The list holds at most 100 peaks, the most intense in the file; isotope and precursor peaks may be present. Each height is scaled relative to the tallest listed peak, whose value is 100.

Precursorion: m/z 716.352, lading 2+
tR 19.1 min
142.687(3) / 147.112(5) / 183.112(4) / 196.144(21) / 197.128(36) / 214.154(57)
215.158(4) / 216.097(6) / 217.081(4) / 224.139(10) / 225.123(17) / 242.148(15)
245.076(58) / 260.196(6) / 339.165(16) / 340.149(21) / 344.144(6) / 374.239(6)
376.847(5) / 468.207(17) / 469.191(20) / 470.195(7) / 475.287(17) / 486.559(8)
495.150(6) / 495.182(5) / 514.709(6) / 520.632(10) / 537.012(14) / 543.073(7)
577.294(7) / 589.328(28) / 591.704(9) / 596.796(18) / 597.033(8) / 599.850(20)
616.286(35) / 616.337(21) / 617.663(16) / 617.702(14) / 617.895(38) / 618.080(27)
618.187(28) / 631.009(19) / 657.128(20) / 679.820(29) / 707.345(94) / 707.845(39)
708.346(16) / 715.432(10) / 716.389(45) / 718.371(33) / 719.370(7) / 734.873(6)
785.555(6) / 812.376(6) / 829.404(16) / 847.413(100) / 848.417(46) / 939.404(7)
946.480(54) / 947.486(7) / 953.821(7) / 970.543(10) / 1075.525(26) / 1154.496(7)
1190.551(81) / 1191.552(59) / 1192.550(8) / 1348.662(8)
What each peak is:
y1: 147.112
y2: 260.196
y3: 374.239
y4: 475.287
y5: 589.328
y6: 718.371
y7: 847.413
y8: 946.480
y9: 1075.525
y10: 1190.551
b2: 242.148
y7-H2O: 829.404
b2-H2O: 224.139
b2-NH3: 225.123
b3-H2O: 339.165
b3-NH3: 340.149
b4-H2O: 468.207
b4-NH3: 469.191
b8-H2O: 939.404
b10-H2O: 1154.496
a2: 214.154
precursor-H2O++: 707.345
int. NT: 216.097
int. DE-CO: 217.081
int. DE: 245.076
int. DEV: 344.144
a2 isotope: 215.158
b4-NH3 isotope: 470.195
precursor-H2O++ isotope: 707.845
precursor-H2O++ 2nd isotope: 708.346
y6 isotope: 719.370
y7 isotope: 848.417
y8 isotope: 947.486
y10 isotope: 1191.552
y10 2nd isotope: 1192.550
Potential peptides:
#1 QIDEVEENTNLK (very high, 99%)
Chemical formula: C59H98N16O25
Theoretical neutral mass: 1430.6889 Da
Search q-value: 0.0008
Source protein: Metal-dependent hydrolase related to alanyl-tRNA synthetase (SS50377_10373, V6LX92)
Order taken from the database: Q1-I2

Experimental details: Sample organism: Spironucleus salmonicida. Experimental condition: extract: native anti-HA co-immunoprecipitation eluate. For digestion, trypsin was used. Acquisition instrument: Orbitrap Fusion Lumos.